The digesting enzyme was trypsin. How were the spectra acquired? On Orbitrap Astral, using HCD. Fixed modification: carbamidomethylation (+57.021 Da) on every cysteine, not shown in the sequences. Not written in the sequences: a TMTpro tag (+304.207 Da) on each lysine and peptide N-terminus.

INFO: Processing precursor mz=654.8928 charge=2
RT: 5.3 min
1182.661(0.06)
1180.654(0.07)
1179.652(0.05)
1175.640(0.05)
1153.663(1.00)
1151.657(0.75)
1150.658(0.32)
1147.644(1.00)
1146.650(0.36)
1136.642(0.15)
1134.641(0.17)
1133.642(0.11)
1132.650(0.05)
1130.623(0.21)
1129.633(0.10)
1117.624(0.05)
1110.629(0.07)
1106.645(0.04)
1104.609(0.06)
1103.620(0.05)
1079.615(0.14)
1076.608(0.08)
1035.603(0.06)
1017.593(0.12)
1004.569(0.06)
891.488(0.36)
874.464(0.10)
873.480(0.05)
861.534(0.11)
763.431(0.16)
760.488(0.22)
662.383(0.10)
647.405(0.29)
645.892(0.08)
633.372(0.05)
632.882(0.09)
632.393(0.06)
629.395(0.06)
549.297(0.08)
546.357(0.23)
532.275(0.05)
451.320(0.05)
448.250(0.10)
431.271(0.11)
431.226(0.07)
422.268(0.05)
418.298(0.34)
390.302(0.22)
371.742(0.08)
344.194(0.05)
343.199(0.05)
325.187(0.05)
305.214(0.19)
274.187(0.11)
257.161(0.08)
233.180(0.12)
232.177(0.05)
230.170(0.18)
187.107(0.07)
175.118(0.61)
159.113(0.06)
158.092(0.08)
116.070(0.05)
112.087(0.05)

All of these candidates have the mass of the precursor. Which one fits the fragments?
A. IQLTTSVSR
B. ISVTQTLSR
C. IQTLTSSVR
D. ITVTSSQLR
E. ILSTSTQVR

C, sequence IQTLTSSVR. How many b and y ions does each candidate match? 9 for A, 3 for B, 13 for C, 3 for D and 5 for E.

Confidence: secure
Peaks accounted for:
112.087 → imm R-NH3
158.092 → y1-NH3
175.118 → y1
257.161 → y2-NH3
274.187 → y2
305.214 → whole tag
325.187 → int. QTL-H2O
343.199 → int. QTL
344.194 → y3-NH3
390.302 → a1
418.298 → b1
431.226 → y4-NH3
448.250 → y4
532.275 → y5-NH3
546.357 → b2
549.297 → y5
629.395 → b3-H2O
645.892 → parent-H2O^2
647.405 → b3
662.383 → y6
760.488 → b4
763.431 → y7
861.534 → b5
873.480 → y8-H2O
874.464 → y8-NH3
891.488 → y8
1017.593 → b7-H2O
1035.603 → b7